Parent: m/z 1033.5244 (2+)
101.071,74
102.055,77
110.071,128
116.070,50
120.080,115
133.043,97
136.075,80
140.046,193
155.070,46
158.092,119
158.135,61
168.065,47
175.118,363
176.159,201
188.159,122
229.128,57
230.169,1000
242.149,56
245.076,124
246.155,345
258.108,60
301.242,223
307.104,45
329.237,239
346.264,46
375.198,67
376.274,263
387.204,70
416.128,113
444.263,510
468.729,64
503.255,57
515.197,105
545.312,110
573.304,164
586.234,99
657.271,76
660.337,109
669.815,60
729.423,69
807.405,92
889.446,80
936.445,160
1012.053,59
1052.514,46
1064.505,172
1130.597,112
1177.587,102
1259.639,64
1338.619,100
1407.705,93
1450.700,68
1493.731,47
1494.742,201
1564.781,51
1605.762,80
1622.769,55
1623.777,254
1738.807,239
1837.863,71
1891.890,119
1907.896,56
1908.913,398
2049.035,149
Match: (tmt)-VDESFEQLC(cam)LLQEAR [almost certain]
Modified residues: a TMT 6/10/11-plex tag on the N-terminus and carbamidomethylation on C9
Chemical formula: C86[13C]4H145N22[15N]O30S
Explained intensity: 59%
Bond coverage: 14 of 14
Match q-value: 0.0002
Protein: Tektin (NEMVEDRAFT_v1g116976, A7SG13)
Residues: 155-169
Taxon: Nematostella vectensis
Residues the ladder does not order: none
Interpreted peaks: 175.118 y1, 246.155 y2, 375.198 y3, 503.255 y4, 729.423 y6, 889.446 y7, 1130.597 y9, 1259.639 y10, 1493.731 y12, 1622.769 y13, 329.237 b1, 444.263 b2, 573.304 b3, 660.337 b4, 807.405 b5, 936.445 b6, 1064.505 b7, 1177.587 b8, 1450.700 b10, 158.092 y1-17, 229.128 y2-17, 1605.762 y13-17, 301.242 a1, 545.312 a3, 242.149 internal QL, 245.076 internal DE, 258.108 internal EQ, 387.204 internal LC(cam)L, 101.071 immonium Q, 102.055 immonium E, 120.080 immonium F, 133.043 immonium C(cam), 230.169 cleaved tag

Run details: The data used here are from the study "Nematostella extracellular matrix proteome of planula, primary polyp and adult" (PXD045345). The analysed material came from Nematostella vectensis. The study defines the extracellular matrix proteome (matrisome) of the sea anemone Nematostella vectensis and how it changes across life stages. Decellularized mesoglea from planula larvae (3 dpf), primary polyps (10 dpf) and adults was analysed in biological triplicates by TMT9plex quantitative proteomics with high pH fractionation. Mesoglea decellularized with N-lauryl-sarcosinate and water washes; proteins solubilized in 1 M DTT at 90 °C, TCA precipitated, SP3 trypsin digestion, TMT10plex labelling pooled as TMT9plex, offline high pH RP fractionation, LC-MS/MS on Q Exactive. Recorded for this sample: material: decellularized mesoglea (extracellular matrix). Proteolytic enzyme: trypsin. Which instrument? Q Exactive.